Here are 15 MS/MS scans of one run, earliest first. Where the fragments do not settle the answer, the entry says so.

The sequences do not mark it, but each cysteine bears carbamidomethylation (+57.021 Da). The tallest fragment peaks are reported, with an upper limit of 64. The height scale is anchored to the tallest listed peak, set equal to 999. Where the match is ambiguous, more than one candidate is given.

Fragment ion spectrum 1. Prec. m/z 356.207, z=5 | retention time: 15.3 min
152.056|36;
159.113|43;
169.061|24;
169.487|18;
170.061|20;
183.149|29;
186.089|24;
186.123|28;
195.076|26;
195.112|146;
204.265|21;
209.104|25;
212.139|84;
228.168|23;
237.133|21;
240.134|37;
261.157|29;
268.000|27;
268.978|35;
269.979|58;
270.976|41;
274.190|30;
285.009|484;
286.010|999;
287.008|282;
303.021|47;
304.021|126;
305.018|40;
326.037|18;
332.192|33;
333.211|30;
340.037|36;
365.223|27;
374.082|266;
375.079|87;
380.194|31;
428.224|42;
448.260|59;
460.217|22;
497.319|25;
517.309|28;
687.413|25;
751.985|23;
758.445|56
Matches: no confident match

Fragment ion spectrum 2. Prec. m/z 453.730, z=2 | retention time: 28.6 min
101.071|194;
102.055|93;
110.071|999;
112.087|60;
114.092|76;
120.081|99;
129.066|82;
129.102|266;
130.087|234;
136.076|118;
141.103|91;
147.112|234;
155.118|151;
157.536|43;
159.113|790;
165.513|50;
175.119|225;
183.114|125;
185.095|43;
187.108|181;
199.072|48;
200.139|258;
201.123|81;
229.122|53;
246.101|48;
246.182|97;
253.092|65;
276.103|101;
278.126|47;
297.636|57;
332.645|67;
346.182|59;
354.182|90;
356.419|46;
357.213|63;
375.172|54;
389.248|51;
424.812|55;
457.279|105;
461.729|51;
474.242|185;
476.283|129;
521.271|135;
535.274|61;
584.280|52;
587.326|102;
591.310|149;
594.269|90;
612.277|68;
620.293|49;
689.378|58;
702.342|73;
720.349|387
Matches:
1. SVEDSLTR (prob. 90%)
Peak labels:
Imm-E	102.06
Imm-R-17	112.09
a2	159.11
y1	175.12
b2	187.11
y3	389.25
y4	476.28
y5	591.31
y6-18	702.34
y6	720.35

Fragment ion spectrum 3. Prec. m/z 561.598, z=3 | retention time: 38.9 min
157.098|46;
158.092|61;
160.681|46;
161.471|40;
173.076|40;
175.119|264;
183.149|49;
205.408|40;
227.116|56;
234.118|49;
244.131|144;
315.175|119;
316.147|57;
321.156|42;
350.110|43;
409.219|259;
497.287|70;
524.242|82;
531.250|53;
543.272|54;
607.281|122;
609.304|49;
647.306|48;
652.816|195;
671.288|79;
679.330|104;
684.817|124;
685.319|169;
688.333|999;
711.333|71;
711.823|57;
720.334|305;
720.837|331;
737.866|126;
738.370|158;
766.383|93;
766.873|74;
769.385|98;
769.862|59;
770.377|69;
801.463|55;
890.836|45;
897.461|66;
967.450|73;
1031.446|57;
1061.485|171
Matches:
1. SGVASRPIEDM[Oxidation]DAYR (prob. 99%)
Peak labels:
y1-17	158.09
y1	175.12
b3	244.13
y2-17	321.16
y3	409.22
y4	524.24
y5-64	607.28
y11-64(2+)	652.82
y5	671.29
y11(2+)	684.82
y11(2+)+i	685.32
y12-64(2+)	688.33
y12-18(2+)	711.33
y12-17(2+)	711.82
y12(2+)	720.33
y12(2+)+i	720.84
y13-64(2+)	737.87
y13-64(2+)+i	738.37
y13(2+)	769.86
b9	897.46
y9-64	1061.49

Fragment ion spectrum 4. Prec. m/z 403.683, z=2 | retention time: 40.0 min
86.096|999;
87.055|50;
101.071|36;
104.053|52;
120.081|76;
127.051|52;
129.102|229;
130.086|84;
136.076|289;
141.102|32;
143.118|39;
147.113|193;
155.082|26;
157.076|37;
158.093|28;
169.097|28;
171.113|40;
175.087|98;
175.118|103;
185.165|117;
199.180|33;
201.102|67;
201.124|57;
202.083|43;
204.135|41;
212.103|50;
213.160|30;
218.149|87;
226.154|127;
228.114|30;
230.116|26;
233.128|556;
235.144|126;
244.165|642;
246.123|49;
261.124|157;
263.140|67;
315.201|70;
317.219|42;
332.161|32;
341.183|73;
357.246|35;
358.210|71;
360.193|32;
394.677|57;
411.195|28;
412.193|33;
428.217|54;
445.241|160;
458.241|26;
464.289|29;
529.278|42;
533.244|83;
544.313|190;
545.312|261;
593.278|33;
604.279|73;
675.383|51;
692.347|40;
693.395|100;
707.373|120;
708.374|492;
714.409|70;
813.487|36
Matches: unidentified

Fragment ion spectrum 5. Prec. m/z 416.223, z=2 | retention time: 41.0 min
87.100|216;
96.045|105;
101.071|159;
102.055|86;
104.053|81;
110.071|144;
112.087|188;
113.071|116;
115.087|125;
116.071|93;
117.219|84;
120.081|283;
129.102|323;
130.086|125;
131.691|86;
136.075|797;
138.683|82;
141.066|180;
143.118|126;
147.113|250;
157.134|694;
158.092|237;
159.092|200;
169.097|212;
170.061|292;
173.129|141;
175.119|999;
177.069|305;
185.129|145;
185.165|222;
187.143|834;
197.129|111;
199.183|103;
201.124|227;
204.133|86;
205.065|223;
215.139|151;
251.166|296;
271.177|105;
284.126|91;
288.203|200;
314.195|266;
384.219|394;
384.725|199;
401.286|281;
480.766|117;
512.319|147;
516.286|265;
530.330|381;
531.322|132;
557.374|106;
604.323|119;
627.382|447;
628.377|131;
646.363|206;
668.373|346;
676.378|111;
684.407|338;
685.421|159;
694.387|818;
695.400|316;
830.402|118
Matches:
1. M[Oxidation]GPELLR (prob. 95%)
Peak labels:
Imm-E	102.06
Imm-M	104.05
Imm-R-17	112.09
b2-64	141.07
y1-17	158.09
y1	175.12
a2	177.07
b2	205.07
y2-17	271.18
int. GPE	284.13
y2	288.20
y5(2+)	314.20
y3	401.29
y4-18	512.32
y4	530.33
y5	627.38
y6	684.41

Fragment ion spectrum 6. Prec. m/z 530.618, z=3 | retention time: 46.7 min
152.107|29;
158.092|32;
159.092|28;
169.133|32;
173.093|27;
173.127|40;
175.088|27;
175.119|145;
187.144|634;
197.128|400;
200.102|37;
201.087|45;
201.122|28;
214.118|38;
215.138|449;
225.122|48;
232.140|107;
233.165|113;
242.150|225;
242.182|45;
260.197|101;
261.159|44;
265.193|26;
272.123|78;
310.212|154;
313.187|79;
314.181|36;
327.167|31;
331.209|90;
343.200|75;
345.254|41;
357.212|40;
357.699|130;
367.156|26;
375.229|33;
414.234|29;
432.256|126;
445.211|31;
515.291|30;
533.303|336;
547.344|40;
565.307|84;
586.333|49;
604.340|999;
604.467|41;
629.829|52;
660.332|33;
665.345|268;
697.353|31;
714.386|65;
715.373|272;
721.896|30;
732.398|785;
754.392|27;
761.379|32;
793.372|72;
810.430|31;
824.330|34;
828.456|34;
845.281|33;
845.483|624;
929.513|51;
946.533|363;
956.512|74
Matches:
1. FLAESASLGTNRPAR (prob. 90%)
Peak labels:
y1-17	158.09
y1	175.12
a2	233.17
b2	261.16
y6(2+)	357.70
y11(2+)	565.31
y12(2+)	629.83
y13(2+)	665.35
y14(2+)	721.90
y7-17	754.39
Probably co-isolated: ITLQATTVGR [z=2] - b2 215.14, y2 232.14, y3 331.21, y4 432.26, y5 533.30, y6 604.34, y7 732.40, y8 845.48, y9 946.53

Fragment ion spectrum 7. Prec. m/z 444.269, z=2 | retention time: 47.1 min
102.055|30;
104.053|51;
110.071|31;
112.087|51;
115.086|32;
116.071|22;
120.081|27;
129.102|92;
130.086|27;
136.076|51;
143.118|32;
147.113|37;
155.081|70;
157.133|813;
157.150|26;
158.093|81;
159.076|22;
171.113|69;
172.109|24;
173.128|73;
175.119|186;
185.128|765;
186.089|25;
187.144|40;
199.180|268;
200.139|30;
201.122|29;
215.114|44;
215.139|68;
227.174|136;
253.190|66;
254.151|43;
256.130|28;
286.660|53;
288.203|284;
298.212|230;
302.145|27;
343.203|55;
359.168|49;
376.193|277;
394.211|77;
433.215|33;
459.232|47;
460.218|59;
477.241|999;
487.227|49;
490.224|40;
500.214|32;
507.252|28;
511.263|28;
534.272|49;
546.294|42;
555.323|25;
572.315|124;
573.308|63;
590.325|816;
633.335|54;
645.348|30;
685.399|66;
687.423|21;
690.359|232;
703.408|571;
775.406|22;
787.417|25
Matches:
1. ALLLTGSGR (prob. 95%)
Peak labels:
Imm-R-17	112.09
a2	157.13
y1-17	158.09
int. TG	159.08
y1	175.12
b2	185.13
int. LT-28	187.14
int. LL-28	199.18
y2-17	215.11
int. LT	215.14
int. LL	227.17
y6-18(2+)	286.66
b3	298.21
y3-17	302.15
y7-18(2+)	343.20
y4-17	359.17
y4	376.19
y5-18	459.23
y5-17	460.22
y5	477.24
y6-18	572.32
y6	590.33
y7-18	685.40
y7	703.41
Probably co-isolated: TPGVMDIR [z=2] - b3 256.13, y2 288.20, y4 534.27, y5 633.34, y6 690.36, y7 787.42

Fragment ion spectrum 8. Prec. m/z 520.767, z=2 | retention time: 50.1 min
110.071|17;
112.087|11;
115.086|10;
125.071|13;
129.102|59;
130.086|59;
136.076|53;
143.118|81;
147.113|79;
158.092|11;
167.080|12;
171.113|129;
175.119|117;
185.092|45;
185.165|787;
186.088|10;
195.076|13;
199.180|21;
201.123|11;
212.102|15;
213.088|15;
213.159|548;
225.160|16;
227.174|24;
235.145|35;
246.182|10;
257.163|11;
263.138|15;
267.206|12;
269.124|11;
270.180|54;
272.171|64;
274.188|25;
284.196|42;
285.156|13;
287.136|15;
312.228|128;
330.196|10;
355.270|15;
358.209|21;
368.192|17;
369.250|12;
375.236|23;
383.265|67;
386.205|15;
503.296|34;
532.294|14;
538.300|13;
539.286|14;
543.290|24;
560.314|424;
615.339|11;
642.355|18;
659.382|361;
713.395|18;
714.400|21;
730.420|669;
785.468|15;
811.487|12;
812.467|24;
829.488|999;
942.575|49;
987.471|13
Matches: none found
Some peaks fit a peptide that may have been co-isolated: VIVAVGQTVR [z=2] - y1 175.12, b2 213.16, y2 274.19, b3 312.23, y3 375.24, b4 383.27, y4 503.30, y5 560.31, y6 659.38, y7 730.42, y8 829.49, y9 942.58

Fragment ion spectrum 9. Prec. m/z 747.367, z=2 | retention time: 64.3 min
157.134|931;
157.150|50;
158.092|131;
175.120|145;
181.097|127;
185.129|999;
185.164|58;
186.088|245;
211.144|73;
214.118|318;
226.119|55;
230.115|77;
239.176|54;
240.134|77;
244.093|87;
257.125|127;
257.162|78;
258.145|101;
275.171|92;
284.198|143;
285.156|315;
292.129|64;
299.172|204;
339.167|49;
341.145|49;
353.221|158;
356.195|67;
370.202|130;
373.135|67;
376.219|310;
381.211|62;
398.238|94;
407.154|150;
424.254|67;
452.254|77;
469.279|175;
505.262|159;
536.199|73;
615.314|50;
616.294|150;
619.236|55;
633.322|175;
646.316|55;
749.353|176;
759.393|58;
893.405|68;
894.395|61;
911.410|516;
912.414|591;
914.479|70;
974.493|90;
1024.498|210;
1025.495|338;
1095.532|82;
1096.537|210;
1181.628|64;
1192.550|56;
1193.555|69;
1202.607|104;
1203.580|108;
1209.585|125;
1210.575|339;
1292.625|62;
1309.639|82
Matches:
1. YQDLNTIELNDR (prob. 80%)
Peak labels:
y1-17	158.09
y1	175.12
b2	292.13
b3	407.15
y5	646.32
y6	759.39
y8	974.49
y10	1202.61
Probably co-isolated: ALVNAIYDQETQK [z=2] - b2 185.13, y2 275.17, b3 284.20, y3 376.22, b4 398.24, b5 469.28, y4 505.26, y5 633.32, y7 911.41, y8 1024.50, y9 1095.53

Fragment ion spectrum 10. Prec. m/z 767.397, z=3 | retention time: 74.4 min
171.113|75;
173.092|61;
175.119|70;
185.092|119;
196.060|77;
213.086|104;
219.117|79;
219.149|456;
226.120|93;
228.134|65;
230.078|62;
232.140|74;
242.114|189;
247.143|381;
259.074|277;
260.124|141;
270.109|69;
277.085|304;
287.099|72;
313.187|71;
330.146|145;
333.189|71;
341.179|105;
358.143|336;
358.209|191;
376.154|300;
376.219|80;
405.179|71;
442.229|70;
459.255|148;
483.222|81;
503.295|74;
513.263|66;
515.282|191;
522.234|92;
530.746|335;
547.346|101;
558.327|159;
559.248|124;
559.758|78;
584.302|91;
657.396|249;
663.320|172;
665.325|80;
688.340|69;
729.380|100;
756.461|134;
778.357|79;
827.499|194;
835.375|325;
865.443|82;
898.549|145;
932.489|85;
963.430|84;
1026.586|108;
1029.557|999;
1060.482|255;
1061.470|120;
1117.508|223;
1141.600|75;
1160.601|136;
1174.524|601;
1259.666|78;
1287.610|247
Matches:
1. NDGIALMAGDTVLGAVREARDR (prob. 80%)
Peak labels:
y1	175.12
b2	230.08
b3	287.10
y9(2+)	515.28
b6	584.30
y21(3+)	729.38
y9	1029.56
Probably co-isolated: FVIGGPQGDCGLTGR [z=2] - y2 232.14, b2 247.14, y3 333.19, y5 503.30, y6 663.32, y7 778.36, y8 835.38, y9 963.43, y10 1060.48, y11 1117.51, y12 1174.52, y13 1287.61

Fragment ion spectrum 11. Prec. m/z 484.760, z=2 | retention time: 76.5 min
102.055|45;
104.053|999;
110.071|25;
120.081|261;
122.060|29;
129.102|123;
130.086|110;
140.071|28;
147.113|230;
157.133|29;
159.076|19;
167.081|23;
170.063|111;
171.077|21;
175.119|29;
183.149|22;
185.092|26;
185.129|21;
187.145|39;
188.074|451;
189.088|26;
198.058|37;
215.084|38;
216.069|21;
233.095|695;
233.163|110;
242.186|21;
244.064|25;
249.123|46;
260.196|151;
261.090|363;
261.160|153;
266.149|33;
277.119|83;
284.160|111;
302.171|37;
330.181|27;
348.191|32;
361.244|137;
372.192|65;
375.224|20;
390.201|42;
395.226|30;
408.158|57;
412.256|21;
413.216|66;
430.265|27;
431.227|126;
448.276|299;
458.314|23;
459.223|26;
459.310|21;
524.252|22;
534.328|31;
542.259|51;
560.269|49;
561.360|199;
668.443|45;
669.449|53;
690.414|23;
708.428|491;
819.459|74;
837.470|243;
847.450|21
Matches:
1. MEFLSTIK (prob. 99%)
Peak labels:
Imm-E	102.06
Imm-M	104.05
Imm-F	120.08
y1-18	129.10
y1-17	130.09
y1	147.11
int. ST-18	171.08
int. ST	189.09
a2	233.10
int. FL-28	233.16
y2-18	242.19
int. EF-28	249.12
y2	260.20
b2	261.09
int. FL	261.16
int. EF	277.12
int. LST-18	284.16
int. LST	302.17
int. FLS-18	330.18
int. FLS	348.19
y3	361.24
int. EFL-18	372.19
int. EFL	390.20
b3	408.16
y4-18	430.27
y4	448.28
y5	561.36
y6-18	690.41
y6	708.43
y7-18	819.46
y7	837.47

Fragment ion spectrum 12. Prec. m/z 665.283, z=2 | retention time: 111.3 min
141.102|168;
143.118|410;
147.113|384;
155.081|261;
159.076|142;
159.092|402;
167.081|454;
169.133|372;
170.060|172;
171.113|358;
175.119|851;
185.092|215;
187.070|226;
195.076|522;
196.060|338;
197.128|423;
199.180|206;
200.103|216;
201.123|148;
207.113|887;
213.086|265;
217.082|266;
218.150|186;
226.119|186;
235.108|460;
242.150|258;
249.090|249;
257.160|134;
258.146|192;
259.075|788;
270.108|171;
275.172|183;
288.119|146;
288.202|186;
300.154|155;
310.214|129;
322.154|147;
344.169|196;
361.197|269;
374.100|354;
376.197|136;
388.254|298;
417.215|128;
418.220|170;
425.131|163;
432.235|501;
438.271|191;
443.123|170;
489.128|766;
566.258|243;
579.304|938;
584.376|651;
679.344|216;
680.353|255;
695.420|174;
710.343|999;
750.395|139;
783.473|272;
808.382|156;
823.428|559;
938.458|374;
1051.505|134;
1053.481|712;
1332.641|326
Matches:
1. EM[Oxidation]DDLMFAWR (prob. 99%)
Peak labels:
Imm-W	159.09
y1	175.12
b2-64	213.09
a2	249.09
b2-18	259.08
y2-17	344.17
y2	361.20
b3-18	374.10
y3	432.24
b4-18	489.13
y4	579.30
y5	710.34
y6	823.43
y7	938.46
y8	1053.48

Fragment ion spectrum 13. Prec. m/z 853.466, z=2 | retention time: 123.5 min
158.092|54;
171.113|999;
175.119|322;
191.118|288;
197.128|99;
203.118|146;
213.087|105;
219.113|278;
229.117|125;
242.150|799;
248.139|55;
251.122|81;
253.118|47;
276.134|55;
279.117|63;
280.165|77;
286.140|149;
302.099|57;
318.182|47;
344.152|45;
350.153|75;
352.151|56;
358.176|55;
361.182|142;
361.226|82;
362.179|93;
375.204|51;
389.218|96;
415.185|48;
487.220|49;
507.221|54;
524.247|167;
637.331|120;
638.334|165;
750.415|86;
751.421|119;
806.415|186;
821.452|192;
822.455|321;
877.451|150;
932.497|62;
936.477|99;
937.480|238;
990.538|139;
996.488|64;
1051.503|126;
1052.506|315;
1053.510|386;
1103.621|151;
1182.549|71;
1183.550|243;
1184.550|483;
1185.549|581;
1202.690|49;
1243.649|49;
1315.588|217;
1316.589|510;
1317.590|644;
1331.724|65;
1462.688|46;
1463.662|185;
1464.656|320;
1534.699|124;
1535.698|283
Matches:
1. QFVEVLIAPSFSAAAR (prob. 90%)
Peak labels:
y1-17	158.09
y1	175.12
a2	248.14
b2	276.13
b3-17	358.18
b3	375.20
b4-17	487.22
y8	806.42
y9	877.45
y10	990.54
y11	1103.62
y12	1202.69
y13	1331.72

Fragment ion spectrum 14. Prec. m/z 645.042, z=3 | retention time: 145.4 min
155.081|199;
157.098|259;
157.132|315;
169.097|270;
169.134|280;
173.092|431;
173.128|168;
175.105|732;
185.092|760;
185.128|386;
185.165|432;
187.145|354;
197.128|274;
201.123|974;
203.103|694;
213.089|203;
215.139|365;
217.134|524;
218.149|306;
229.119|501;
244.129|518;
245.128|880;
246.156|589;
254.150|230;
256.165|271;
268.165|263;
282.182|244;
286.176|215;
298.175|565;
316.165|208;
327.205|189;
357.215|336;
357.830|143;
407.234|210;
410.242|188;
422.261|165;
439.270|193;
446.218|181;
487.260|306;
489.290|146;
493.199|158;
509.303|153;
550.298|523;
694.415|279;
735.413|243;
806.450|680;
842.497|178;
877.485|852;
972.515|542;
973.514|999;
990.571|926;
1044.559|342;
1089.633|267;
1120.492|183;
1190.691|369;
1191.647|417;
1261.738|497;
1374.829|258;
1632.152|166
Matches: unassigned

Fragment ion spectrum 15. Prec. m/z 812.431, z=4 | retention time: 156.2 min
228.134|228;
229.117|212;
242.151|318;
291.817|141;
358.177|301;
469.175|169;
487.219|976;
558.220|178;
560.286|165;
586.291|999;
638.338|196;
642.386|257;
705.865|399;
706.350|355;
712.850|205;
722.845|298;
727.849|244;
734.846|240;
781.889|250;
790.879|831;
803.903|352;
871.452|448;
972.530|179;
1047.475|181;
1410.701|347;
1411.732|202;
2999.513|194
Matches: unidentified

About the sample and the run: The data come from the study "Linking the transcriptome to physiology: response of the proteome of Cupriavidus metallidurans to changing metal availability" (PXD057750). Source organism: Cupriavidus metallidurans CH34. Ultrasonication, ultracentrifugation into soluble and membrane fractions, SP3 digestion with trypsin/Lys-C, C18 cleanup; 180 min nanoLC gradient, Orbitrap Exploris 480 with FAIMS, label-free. Conditions of this sample: medium: Tris-buffered mineral salt medium with sodium gluconate. Proteins were subjected to digestion with trypsin. Fragmentation: HCD; instrument: Orbitrap Exploris 480.